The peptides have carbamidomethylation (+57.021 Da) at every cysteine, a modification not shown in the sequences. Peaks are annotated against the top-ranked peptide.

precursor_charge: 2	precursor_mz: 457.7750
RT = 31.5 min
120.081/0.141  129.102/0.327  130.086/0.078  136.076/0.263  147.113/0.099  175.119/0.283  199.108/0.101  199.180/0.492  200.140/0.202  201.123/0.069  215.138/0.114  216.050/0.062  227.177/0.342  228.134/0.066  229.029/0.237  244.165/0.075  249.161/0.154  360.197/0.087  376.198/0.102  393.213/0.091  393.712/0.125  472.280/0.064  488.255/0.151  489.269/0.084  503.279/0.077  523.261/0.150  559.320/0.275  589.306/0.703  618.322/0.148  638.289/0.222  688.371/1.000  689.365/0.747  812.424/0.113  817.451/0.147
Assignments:
- 175.119: y1
- 199.180: a2
- 201.123: int VT
- 227.177: b2
- 360.197: y3
- 488.255: y4
- 589.306: y5
- 688.371: y6
Top hit: LLVTQANR 99%
Chemical formula: C39H71N13O12; Calculated monoisotopic mass: 913.5345 Da; Mass error: +1.0 ppm; Bonds covered: 5 of 7; Source protein: Rho guanine nucleotide exchange factor 28 (ARHGEF28, Q8N1W1); Residues: 102-109

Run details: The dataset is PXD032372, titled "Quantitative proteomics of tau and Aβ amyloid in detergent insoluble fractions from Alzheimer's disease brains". The sample was obtained from Homo sapiens. Sample details: material: frontal cortex; clinical group: Alzheimer's disease. Enzymatic digestion was performed using trypsin. These are HCD spectra acquired on Orbitrap Eclipse.